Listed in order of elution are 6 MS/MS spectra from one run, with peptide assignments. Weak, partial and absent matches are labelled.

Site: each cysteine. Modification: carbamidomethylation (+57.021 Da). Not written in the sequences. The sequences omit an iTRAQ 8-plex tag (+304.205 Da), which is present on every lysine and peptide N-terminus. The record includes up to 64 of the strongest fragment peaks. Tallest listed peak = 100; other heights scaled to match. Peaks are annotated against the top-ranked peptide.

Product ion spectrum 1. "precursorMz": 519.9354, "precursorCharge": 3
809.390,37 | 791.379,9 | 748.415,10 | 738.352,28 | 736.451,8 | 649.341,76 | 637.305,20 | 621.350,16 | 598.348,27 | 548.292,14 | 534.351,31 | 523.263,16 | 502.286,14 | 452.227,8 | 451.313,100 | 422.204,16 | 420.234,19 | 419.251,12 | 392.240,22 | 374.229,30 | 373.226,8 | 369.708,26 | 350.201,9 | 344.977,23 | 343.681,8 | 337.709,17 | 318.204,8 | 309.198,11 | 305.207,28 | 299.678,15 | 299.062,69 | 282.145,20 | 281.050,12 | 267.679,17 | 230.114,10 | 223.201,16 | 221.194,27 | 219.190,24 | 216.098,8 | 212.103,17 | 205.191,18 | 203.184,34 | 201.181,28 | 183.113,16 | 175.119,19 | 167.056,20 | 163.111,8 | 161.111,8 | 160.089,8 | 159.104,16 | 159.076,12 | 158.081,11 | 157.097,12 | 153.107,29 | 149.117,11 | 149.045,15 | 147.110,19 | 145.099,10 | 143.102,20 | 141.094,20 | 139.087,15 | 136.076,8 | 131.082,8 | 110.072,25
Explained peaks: no ion series assigned
Best candidate: no reliable match

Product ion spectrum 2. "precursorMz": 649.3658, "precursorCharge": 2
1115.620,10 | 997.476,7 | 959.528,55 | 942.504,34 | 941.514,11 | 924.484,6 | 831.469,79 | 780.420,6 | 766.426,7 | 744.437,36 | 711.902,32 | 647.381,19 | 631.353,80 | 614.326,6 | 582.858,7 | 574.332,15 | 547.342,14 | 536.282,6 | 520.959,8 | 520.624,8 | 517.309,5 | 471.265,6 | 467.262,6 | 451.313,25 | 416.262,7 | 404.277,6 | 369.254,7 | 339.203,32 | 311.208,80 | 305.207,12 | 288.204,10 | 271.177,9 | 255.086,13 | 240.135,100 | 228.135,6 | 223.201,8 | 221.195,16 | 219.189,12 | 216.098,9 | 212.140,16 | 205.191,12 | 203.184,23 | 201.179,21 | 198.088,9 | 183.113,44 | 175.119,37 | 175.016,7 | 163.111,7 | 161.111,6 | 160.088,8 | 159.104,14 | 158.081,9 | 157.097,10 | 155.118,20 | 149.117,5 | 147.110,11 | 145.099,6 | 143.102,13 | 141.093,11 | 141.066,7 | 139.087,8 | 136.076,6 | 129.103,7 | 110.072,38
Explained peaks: no ion series assigned
Best candidate: no peptide assigned

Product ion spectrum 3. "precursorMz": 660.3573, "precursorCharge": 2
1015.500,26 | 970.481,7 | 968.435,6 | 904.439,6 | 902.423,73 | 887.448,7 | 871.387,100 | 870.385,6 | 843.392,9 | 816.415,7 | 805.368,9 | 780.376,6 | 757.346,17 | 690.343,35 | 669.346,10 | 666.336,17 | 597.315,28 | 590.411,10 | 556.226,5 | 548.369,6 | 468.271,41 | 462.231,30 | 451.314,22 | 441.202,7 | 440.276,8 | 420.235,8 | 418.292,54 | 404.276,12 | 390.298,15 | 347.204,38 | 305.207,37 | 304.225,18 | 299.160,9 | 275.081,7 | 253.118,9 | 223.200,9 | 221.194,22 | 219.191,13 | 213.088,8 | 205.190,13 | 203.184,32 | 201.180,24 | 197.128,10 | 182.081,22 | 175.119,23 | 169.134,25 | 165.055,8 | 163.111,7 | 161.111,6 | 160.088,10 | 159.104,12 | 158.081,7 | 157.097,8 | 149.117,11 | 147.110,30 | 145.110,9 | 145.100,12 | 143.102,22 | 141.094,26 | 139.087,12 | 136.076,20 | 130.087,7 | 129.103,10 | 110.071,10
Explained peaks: y1 +R at 175.12, y3 +AT at 347.20, y4 +D at 462.23, y6 +LD at 690.34, y7 +D at 805.37, y8 +P at 902.42, a1 at 390.30, int. PDLD at 441.20, int. PDLDD at 556.23
Best candidate: LPDLDDATR, fairly high, 90%
Molecular formula: C49[13C]7H94N15[15N]O20
Intensity explained: 21%

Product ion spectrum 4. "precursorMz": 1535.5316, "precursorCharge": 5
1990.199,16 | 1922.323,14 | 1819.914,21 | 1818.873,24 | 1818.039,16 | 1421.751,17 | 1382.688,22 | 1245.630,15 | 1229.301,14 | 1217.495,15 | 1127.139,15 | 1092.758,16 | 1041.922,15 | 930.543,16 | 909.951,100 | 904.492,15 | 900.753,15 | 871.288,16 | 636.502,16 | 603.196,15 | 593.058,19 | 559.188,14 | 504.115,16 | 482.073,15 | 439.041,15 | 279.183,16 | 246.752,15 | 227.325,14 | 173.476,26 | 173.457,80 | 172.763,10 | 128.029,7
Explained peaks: no ion series assigned
Best candidate: unassigned

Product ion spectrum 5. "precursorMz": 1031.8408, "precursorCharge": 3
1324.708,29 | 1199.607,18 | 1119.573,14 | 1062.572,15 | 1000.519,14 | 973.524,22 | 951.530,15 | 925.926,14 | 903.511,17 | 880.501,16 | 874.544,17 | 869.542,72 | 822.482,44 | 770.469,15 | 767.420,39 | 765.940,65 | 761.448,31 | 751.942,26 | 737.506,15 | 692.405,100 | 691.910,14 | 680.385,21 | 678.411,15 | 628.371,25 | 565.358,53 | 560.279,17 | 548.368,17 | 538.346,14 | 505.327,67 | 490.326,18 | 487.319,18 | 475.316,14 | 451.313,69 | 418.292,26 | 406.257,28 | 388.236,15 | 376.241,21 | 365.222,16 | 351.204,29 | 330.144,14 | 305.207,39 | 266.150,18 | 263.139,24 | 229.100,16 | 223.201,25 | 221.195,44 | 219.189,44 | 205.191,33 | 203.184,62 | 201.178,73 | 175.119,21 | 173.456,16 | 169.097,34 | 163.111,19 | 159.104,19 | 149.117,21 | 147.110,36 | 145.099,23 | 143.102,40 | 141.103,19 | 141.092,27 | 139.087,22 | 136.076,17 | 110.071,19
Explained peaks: no ion series assigned
Best candidate: no reliable match

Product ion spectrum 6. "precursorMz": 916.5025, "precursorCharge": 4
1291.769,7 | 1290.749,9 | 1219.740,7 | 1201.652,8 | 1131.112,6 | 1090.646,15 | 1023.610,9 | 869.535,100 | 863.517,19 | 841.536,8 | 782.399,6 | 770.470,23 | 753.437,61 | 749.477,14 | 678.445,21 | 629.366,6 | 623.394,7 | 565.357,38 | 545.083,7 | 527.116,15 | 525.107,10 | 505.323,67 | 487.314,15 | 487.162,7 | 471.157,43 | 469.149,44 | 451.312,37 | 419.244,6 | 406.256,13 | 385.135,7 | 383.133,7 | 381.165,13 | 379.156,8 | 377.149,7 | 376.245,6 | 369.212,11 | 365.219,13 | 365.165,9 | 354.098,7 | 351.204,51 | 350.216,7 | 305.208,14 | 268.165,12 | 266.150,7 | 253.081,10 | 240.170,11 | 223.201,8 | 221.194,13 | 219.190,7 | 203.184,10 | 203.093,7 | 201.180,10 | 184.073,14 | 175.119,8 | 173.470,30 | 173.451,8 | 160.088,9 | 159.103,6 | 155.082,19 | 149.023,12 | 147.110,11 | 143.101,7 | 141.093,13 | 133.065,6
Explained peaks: no ion series assigned
Best candidate: no reliable match
Seems to contain ions of: TVPPAVPGITFLSGGQSEEEASINLNAINK (4+, m/z 916.25): y2 at 565.36, y3 at 678.45, b5 at 770.47, b6 at 869.54, b8 at 1023.61, y7 at 1090.65

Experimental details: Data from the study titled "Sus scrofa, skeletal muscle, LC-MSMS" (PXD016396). The sample was prepared from Sus scrofa domesticus. Sample conditions: run type: fraction series; strain: Duroc x Landrace x Large White crossbred; material: longissimus dorsi skeletal muscle; multiplexed diets: control (1.31% lysine), lysine deficiency (0.83% lysine), lysine rescue, pooled reference; fraction: 8. Cleaved with trypsin. Spectra were acquired by HCD fragmentation; the instrument was Orbitrap Fusion.